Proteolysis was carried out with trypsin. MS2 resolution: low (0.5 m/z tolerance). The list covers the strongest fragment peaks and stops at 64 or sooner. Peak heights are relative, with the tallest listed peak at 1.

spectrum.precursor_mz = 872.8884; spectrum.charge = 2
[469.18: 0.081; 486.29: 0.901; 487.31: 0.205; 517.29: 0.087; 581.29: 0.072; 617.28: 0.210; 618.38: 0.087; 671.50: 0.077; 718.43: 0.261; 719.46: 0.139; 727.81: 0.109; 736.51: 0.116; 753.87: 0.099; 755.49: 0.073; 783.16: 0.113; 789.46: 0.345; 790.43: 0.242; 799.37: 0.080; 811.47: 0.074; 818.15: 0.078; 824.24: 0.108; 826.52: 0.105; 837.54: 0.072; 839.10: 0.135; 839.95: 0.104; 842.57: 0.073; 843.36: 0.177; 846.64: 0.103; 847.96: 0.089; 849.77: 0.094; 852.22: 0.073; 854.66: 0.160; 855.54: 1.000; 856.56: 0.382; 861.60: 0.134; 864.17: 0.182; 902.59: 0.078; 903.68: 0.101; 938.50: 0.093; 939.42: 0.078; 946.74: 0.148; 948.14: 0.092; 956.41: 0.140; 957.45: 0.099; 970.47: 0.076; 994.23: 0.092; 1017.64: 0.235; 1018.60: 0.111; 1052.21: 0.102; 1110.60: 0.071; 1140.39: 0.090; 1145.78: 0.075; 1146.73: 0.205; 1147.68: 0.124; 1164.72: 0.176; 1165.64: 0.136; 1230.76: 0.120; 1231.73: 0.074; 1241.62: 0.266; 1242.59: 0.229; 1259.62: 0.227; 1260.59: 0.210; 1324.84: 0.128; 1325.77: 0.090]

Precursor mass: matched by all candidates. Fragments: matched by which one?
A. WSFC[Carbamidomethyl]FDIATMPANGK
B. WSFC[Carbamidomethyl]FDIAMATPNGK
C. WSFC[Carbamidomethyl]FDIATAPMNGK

WSFC[Carbamidomethyl]FDIATMPANGK (A).

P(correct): 0.99
Identified fragments: [(486.29, "y5"), (487.31, "y5 isotope"), (581.29, "b4"), (617.28, "y6"), (618.38, "y6 isotope"), (718.43, "y7"), (719.46, "y7 isotope"), (736.51, "y13^2"), (789.46, "y8"), (843.36, "b6"), (864.17, "precursor-18^2"), (902.59, "y9"), (938.50, "b7-18"), (956.41, "b7"), (957.45, "b7 isotope"), (1017.64, "y10"), (1018.60, "y10 isotope"), (1110.60, "b9-18"), (1164.72, "y11"), (1165.64, "y11 isotope"), (1241.62, "b10-18"), (1242.59, "b10-18 isotope"), (1259.62, "b10"), (1260.59, "b10 isotope")]